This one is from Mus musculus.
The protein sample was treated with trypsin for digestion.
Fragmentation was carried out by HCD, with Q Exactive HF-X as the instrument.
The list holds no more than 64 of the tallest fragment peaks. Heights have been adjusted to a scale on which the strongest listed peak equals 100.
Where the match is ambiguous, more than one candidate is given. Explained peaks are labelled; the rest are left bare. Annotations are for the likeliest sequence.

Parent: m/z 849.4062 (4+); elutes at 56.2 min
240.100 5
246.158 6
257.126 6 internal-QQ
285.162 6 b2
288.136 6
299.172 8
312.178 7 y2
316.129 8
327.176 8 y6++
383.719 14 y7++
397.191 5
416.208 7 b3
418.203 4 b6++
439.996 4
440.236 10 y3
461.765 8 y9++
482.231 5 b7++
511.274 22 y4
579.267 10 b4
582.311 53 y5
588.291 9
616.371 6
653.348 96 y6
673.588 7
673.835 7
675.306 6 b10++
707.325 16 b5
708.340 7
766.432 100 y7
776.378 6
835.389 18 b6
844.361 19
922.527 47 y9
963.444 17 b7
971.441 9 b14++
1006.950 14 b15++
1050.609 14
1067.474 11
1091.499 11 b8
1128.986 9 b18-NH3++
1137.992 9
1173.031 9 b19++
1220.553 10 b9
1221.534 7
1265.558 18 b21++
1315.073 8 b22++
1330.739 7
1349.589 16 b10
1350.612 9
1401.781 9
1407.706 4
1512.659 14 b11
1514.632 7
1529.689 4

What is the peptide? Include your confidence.
RQMYQQQQEEYKDWASSSAQGVIAAAQHR, very strong